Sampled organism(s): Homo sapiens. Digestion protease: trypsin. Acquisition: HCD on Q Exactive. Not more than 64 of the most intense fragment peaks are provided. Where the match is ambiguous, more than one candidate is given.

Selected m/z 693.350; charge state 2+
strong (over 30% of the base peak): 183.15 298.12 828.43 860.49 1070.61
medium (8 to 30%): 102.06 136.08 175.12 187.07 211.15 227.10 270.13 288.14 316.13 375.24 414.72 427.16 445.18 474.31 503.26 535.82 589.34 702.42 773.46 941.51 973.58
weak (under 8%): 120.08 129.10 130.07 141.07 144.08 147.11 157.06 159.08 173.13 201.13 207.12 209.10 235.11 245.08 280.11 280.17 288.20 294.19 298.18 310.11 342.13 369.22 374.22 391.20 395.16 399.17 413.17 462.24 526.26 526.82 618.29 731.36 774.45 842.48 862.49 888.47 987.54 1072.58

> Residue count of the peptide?
It contains 11 residues.

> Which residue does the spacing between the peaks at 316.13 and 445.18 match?
Gap 129.05: glutamate (E), residue mass 129.04.

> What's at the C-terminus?
R, arginine.

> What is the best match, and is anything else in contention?
EWELPLDEAQR (almost certain, 99%)

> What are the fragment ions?
  102.06 a1
  175.12 y1
  288.14 a2
  298.12 b2-H2O
  316.13 b2
  374.22 y3
  414.72 y7^2
  427.16 b3-H2O
  445.18 b3
  503.26 y4
  618.29 y5
  731.36 y6
  828.43 y7
  941.51 y8

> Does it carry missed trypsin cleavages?
No.

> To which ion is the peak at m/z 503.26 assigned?
Peak m/z 503.26 -> y4: the last 4 residues (EAQR), charge 1+.

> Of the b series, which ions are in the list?
b2 and b3.